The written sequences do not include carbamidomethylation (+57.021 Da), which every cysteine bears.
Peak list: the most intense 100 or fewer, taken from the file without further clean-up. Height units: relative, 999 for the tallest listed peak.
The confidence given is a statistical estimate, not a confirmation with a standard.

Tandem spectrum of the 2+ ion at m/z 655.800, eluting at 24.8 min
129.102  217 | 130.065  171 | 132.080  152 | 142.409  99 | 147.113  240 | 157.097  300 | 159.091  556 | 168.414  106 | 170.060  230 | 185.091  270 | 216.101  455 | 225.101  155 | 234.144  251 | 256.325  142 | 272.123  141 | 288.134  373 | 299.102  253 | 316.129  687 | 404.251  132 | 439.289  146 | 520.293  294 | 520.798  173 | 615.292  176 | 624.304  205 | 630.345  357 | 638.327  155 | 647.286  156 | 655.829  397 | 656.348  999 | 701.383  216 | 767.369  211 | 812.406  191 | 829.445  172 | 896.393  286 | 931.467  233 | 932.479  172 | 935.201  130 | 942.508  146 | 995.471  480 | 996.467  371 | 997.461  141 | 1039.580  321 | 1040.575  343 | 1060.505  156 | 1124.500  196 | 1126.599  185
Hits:
1) WEVEEM(+15.99)KESK (near certain)
Mods: oxidation on M6
Elemental formula: C56H87N13O21S
Explained intensity: 38%
Bonds covered: 7 of 9
Measured neutral mass: 1309.585 Da
Interpreted peaks: {"316.129": "b(2)", "159.091": "immonium W", "995.471": "y(8)", "288.134": "a(2)", "996.467": "y(8) M+1", "896.393": "y(7)", "234.144": "y(2)", "147.113": "y(1)", "931.467": "y(8)-CH4SO", "129.102": "y(1)-H2O", "767.369": "y(6)", "1124.500": "y(9)", "647.286": "p-NH3++", "638.327": "y(5)", "997.461": "y(8) M+2"}

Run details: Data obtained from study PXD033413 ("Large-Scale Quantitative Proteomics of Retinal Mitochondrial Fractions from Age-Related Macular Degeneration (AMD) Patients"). The sample analysed here came from Homo sapiens. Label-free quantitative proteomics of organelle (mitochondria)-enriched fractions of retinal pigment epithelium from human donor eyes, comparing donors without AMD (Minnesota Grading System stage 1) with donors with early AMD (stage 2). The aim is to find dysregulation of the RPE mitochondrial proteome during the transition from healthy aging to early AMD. Conditions of this sample: material: retinal pigment epithelium, organelle-enriched fraction; clinical group: early AMD (Minnesota Grading System stage 2). enzyme=trypsin. Acquired on Orbitrap Fusion Lumos.